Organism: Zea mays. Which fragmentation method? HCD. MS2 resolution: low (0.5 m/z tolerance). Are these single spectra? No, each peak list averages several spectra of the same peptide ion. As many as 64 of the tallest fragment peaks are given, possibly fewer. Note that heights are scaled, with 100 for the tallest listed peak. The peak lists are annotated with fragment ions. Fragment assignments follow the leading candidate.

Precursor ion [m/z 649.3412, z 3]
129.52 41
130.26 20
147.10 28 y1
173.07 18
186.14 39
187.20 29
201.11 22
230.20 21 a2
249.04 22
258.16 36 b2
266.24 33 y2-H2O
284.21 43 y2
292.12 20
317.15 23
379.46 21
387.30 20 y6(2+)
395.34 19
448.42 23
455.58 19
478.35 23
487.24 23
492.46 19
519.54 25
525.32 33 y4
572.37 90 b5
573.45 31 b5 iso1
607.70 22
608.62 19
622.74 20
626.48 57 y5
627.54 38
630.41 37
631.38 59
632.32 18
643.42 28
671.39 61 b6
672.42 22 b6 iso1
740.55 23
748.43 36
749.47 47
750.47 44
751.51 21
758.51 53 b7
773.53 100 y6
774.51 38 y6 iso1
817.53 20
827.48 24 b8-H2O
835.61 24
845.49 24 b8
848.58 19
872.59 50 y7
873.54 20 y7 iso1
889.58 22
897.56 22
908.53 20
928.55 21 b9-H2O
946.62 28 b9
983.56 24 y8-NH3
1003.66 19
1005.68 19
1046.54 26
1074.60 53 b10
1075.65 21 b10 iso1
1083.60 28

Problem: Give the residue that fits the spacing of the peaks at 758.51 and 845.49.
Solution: That is a gap of 86.98, so it matches serine (S) (residue mass 87.03).

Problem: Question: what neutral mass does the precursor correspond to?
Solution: The m/z less the proton mass (1.00728), all multiplied by 3, is 1945.002 Da.

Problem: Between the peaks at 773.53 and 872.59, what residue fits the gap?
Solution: The two peaks differ by 99.06; this matches valine (V), residue mass 99.07.

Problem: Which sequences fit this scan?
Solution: TRDAQVSSTQVFTLQHK, probability 99%